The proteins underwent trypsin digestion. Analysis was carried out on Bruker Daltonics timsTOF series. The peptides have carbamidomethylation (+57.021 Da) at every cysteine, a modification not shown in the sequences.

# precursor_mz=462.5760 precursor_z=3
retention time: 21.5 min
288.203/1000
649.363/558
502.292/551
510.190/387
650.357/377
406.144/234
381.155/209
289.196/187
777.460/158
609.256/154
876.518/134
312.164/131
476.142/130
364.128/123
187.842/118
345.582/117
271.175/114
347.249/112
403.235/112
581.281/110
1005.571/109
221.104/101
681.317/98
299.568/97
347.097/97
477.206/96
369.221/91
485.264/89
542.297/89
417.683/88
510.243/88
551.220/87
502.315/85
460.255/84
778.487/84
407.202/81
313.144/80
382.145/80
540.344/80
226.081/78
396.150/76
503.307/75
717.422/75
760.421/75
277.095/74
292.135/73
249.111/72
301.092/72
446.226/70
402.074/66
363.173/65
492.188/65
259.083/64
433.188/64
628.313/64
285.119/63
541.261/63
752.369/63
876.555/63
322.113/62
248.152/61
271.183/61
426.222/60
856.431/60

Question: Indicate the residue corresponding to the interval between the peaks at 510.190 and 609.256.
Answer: Here the gap is 99.066, a match for valine (V) with its residue mass of 99.068.

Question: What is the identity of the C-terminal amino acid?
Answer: Residue: arginine (R).

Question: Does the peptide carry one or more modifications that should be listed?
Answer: Negative.

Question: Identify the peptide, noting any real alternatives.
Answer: NEHEVKFVDLR
Estimated probability: 0.99
Close rivals: -

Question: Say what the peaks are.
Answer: 226.08 -> b2-H2O; 271.18 -> y2-NH3; 288.20 -> y2; 364.13 -> b3-NH3; 381.16 -> b3; 396.15 -> int. EHE; 403.24 -> y3; 485.26 -> y4-NH3; 492.19 -> b4-H2O; 502.29 -> y4; 510.19 -> b4; 541.26 -> b9-NH3(2+); 609.26 -> b5; 649.36 -> y5; 760.42 -> y6-NH3; 777.46 -> y6; 876.52 -> y7; 1005.57 -> y8

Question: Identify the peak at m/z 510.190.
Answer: m/z: 510.190 | Ion: b4 | Description: the first 4 residues (NEHE), charge 1+